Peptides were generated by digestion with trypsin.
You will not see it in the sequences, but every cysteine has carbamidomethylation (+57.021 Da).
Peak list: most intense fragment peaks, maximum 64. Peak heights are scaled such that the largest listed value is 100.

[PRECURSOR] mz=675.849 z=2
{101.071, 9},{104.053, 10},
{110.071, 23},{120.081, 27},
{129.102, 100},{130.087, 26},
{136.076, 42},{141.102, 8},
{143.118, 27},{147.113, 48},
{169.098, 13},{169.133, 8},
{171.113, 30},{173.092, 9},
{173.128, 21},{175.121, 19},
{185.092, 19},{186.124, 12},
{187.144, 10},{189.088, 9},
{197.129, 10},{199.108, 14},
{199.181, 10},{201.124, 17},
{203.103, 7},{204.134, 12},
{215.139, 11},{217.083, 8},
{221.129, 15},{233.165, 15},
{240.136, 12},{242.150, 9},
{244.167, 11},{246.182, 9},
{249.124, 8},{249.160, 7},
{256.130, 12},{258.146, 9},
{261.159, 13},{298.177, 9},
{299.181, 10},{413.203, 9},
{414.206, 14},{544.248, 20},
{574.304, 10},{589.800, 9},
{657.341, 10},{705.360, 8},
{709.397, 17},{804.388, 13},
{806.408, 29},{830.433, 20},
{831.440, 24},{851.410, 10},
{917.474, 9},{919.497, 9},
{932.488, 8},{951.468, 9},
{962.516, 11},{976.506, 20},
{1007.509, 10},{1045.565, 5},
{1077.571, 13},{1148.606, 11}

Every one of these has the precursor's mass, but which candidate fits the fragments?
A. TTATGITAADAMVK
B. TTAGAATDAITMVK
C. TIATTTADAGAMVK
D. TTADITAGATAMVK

Answer: A

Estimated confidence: 0.99
Peak labels: 129.102 y1-H2O; 147.113 y1; 806.408 y8; 130.087 y1-NH3; 976.506 y10; 185.092 b2-H2O; 414.206 b5-H2O; 1077.571 y11; 256.130 b3-H2O; 1148.606 y12; 104.053 Imm-M; 246.182 y2; 919.497 y9; 705.360 y7; 203.103 b2